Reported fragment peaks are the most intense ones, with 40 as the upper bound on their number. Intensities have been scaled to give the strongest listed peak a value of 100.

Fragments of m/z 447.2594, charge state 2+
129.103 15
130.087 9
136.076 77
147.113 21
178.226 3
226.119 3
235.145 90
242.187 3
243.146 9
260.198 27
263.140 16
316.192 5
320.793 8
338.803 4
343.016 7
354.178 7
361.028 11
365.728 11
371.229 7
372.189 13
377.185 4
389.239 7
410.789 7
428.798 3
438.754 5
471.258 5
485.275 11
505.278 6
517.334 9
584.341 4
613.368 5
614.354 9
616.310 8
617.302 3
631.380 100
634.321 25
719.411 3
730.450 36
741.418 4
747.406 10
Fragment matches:
147.113 → y(1)
260.198 → y(2)
389.239 → y(3)
517.334 → y(4)
631.380 → y(5)
316.192 → y(5) 2+
730.450 → y(6)
365.728 → y(6) 2+
263.140 → b(2)
377.185 → b(3)
505.278 → b(4)
634.321 → b(5)
747.406 → b(6)
129.103 → y(1)-H2O
130.087 → y(1)-NH3
242.187 → y(2)-H2O
371.229 → y(3)-H2O
613.368 → y(5)-H2O
614.354 → y(5)-NH3
616.310 → b(5)-H2O
617.302 → b(5)-NH3
235.145 → a(2)
719.411 → a(6)
243.146 → internal NK
354.178 → internal NKE-H2O
372.189 → internal NKE
471.258 → internal VNKE
485.275 → internal NKEI
136.076 → Imm-Y
First choice: YVNKEIK
Match confidence: 99%
Competing matches: n/a
Modified residues: none; Chemical formula: C41H68N10O12; Error: +2.7 ppm; Share of listed intensity explained: 90%; Bonds covered: 6 of 6; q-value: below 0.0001; Measured neutral mass: 892.504 Da; Residues whose order the peaks leave open: none

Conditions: The sample was digested using trypsin. Run on Orbitrap Fusion Lumos, fragmented with HCD.